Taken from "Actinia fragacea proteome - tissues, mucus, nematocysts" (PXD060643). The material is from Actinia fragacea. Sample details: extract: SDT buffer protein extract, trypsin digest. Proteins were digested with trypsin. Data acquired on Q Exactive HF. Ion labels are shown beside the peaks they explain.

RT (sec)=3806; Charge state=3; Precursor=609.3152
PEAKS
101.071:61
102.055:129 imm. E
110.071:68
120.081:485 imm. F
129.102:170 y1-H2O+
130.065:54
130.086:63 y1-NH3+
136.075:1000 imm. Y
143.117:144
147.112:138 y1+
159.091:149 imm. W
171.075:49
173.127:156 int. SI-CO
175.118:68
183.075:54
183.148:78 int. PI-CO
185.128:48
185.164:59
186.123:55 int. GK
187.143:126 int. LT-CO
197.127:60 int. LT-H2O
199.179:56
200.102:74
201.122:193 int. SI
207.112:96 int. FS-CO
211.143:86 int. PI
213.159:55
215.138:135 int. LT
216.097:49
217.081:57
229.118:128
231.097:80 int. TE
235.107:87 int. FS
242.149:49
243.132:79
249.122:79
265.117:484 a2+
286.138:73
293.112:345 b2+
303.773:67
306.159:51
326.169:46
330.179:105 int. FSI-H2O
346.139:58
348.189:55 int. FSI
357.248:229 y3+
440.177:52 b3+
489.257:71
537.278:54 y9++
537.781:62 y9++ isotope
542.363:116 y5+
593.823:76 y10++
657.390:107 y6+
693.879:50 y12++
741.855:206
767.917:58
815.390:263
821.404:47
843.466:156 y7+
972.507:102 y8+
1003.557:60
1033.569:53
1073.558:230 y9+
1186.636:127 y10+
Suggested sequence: YEFSILTEWDGKPIK (0.99)
Modifications: none; Error: -3.3 ppm; Matched intensity: 71%; Backbone bonds with an ion: 10 of 14; From protein: Uncharacterized protein LOC116292208 isoform X1 (LOC116292208, A0A6P8HRL9); Order taken from the database: Y1-E2, S4-I5, G11-K12, P13-I14